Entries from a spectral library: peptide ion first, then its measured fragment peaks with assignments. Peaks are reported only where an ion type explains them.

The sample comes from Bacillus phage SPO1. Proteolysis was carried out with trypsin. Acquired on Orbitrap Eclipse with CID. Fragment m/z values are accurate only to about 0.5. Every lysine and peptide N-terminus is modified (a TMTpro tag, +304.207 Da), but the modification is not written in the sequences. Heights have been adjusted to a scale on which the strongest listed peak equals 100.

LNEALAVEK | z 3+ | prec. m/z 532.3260
340.2	7	y3 2+
375.7	5	y4 2+
423.2	10	b5 2+ or y5-H2O 2+
451.1	23	y1
452.1	3	y1 13C
458.7	46	b6 2+
504.2	15	a2
508.2	100	b7 2+
562.1	2	y2-H2O
572.7	32	b8 2+
580.2	48	y2
679.1	7	y3
680.2	2	y3 13C
732.1	3	b4
750.3	2	y4
845.2	4	b5
846.3	1	b5 13C
916.1	5	b6
917.2	2	b6 13C
Reliability: high

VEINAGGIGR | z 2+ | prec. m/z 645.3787
230.1	14	y5 2+
376.2	22	a1
404.1	49	b1
530.1	10	y6
533.1	51	b2
627.2	19	y7-NH3
629.2	22	b3-NH3
636.4	70	prec-H2O 2+
757.3	41	y8
831.2	22	b5
886.3	100	y9
888.5	7	b6
945.3	48	b7
1115.4	21	b9
1116.2	13	b9 13C
Reliability: high

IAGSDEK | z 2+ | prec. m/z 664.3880
418.0	12	b1
451.2	96	y1
489.0	5	b2
562.1	9	y2-H2O
580.1	79	y2
633.0	13	b4
655.4	62	prec-H2O 2+
695.1	21	y3
748.1	100	b5
749.3	6	b5 13C
839.1	4	y5
877.2	19	b6
910.3	16	y6
911.2	9	y6 13C
Reliability: fairly high